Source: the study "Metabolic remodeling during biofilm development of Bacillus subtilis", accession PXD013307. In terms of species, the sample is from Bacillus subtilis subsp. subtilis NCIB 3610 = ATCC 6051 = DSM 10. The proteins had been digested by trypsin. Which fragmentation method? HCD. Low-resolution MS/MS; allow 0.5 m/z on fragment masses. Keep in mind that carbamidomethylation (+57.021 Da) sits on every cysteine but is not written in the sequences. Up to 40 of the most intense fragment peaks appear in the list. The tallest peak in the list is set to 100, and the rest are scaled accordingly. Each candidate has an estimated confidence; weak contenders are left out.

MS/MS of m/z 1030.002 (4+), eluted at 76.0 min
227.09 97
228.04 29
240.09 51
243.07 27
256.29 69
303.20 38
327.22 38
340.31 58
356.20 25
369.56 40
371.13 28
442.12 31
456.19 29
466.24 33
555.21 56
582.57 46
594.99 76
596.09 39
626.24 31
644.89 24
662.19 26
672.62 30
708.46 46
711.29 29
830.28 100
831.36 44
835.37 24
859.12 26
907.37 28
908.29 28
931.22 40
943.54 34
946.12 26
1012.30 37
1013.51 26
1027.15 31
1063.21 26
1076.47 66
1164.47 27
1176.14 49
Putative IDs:
  [Gln->pyro-Glu]-QQEPEILEEWDPEFGDRLTQLVFIGTDLDEETITK [0.90]
Share of listed intensity explained: 13%
Backbone bonds with an ion: 5 of 34
Taxon: Bacillus subtilis
Order taken from the database: Q1-Q2, E3-P4, E5-I6, L7-G25, T26-L28, D29-K35
Ions assigned: b2 at 240.09 | b4 at 466.24 | b6 at 708.46 | y7 at 835.37 | y24-H2O^3 at 907.37 | y10 at 1164.47